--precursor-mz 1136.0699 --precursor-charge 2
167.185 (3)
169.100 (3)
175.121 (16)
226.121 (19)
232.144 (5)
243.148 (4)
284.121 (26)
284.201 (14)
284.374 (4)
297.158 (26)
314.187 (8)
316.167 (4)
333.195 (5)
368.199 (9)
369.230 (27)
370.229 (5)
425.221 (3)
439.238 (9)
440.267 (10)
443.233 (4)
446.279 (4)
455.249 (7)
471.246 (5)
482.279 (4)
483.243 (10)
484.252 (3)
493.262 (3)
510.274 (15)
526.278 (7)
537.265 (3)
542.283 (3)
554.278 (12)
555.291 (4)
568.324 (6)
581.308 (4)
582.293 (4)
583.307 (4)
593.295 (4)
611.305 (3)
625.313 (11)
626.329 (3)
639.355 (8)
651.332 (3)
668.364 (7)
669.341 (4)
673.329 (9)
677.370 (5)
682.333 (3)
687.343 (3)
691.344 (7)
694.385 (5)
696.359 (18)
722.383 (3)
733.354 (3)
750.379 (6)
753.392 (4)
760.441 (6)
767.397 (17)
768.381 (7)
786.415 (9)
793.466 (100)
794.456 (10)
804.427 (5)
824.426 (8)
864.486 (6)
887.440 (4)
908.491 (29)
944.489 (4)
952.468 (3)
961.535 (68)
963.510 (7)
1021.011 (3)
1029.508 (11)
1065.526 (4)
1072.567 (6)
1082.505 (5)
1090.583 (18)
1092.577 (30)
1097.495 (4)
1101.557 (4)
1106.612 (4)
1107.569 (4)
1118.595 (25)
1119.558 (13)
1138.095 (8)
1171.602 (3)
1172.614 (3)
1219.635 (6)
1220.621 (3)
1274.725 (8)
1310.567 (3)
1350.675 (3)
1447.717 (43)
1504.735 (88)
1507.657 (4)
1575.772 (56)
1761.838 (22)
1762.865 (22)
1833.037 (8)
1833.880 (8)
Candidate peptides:
  AAAPQAWAGPMEEPPQAQAPPR (0.99)
Mods: none
Precursor error: +15.4 ppm
Explained intensity: 51%
Bond coverage: 16 of 21
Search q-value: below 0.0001
Species: Homo sapiens
Neutral mass: 2270.125 Da
Peak assignments: 169.100 is AP internal | 175.121 is y1 | 226.121 is PQ internal | 297.158 is APQ internal | 368.199 is AAPQ internal | 369.230 is y3 | 425.221 is PQAQ internal | 439.238 is b5 | 440.267 is y4 | 482.279 is a6 | 483.243 is PQAW internal | 510.274 is b6 | 554.278 is PQAWA internal | 568.324 is y5 | 611.305 is PQAWAG internal | 639.355 is y6 | 668.364 is a7 | 696.359 is b7 | 750.379 is y7-NH3 | 767.397 is b8 | 824.426 is b9 | 864.486 is y8 | 944.489 is y9-NH3 | 961.535 is y9 | 1021.011 is y19-NH3++ | 1029.508 is y19++ | 1072.567 is y10-H2O | 1090.583 is y10 | 1219.635 is y11 | 1310.567 is b13 | 1350.675 is y12 | 1447.717 is y13 | 1504.735 is y14 | 1575.772 is y15 | 1761.838 is y16

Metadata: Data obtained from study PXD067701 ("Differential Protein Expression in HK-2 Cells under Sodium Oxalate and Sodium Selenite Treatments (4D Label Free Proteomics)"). The sample originates from Homo sapiens. The sample: strain: HK-2; material: cells; treatment: sodium oxalate. Proteolytic enzyme: trypsin. Acquired on Q Exactive with HCD.